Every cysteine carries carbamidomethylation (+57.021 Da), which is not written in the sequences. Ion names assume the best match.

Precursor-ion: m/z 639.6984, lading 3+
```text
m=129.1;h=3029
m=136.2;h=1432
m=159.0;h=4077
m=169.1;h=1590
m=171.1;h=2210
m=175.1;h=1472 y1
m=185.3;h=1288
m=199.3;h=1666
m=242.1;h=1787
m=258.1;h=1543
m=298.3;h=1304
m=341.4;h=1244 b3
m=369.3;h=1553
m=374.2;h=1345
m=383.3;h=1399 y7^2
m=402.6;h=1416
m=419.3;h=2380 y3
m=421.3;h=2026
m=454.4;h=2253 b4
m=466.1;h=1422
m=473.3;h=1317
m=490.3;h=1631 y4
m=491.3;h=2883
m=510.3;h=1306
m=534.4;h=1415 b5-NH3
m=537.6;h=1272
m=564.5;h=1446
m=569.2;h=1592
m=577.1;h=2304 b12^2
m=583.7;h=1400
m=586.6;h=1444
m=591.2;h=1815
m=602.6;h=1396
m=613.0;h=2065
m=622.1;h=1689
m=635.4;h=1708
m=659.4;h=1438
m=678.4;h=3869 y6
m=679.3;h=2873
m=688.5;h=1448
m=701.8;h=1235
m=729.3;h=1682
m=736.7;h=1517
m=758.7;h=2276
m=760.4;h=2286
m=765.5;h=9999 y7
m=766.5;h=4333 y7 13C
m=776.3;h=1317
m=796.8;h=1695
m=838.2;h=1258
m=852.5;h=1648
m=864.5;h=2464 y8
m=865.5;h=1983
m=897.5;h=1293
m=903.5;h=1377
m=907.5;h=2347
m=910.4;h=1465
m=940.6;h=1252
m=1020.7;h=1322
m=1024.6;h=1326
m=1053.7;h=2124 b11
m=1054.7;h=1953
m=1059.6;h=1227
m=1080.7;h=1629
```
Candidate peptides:
- LKVLPASSVSAVSSTAPFR [high, 99%]
Modifications: none; Chemical formula: C86H145N23O26; Calculated mass: 1916.0731 Da; Intensity explained: 30%; Backbone bonds with an ion: 8 of 18; Organism: Toxoplasma gondii; Observed mass: 1916.073 Da

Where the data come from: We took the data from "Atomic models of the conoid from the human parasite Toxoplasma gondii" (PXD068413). The sample derives from Toxoplasma gondii. Cleavage enzyme: trypsin. Instrument for these spectra: Orbitrap Eclipse. The fragment scans are low resolution (about ±0.5 m/z).